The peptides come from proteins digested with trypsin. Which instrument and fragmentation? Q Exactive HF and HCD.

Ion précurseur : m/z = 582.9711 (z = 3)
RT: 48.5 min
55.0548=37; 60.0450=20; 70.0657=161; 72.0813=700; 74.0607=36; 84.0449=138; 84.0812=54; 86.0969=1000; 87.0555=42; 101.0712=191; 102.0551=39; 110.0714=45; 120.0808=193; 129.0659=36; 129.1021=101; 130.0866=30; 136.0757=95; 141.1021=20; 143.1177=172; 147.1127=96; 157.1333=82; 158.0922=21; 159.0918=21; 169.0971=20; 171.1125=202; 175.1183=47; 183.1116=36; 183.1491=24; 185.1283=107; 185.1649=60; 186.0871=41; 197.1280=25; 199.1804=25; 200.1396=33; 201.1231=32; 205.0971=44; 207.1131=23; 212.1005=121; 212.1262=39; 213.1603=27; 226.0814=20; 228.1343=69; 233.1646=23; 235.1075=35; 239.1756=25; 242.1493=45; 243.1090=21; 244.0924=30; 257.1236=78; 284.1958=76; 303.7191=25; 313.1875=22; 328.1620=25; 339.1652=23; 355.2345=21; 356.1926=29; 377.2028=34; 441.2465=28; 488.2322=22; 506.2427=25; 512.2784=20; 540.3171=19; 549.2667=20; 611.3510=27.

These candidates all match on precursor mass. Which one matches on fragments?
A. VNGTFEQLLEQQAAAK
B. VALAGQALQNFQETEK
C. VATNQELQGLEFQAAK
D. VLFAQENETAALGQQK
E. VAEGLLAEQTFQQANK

B = VALAGQALQNFQETEK.

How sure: 0.99
Fragment ions:
- imm. L/I, 86.0969
- imm. V, 72.0813
- b2, 171.1125
- imm. F, 120.0808
- imm. Q, 101.0712
- a2, 143.1177
- imm. E-H2O, 84.0449
- int(AL), 185.1283
- y1-H2O, 129.1021
- y1, 147.1127
- int(AL-CO), 157.1333
- int(AGQ), 257.1236
- b3, 284.1958
- imm. K-NH3, 84.0812
- int(LQ), 242.1493
- imm. N, 87.0555
- int(GQ), 186.0871
- imm. E, 102.0551
- int(AG), 129.0659
- y1^2, 74.0607
- y3, 377.2028
- y1-NH3, 130.0866
- int(LQN), 356.1926
- int(QALQ), 441.2465
- b7, 611.3510
- int(AGQA), 328.1620
- y4, 506.2427
- int(QAL), 313.1875
- y4-H2O, 488.2322
- int(QN), 243.1090
- b4, 355.2345
- int(GQ-CO), 158.0922
- b6, 540.3171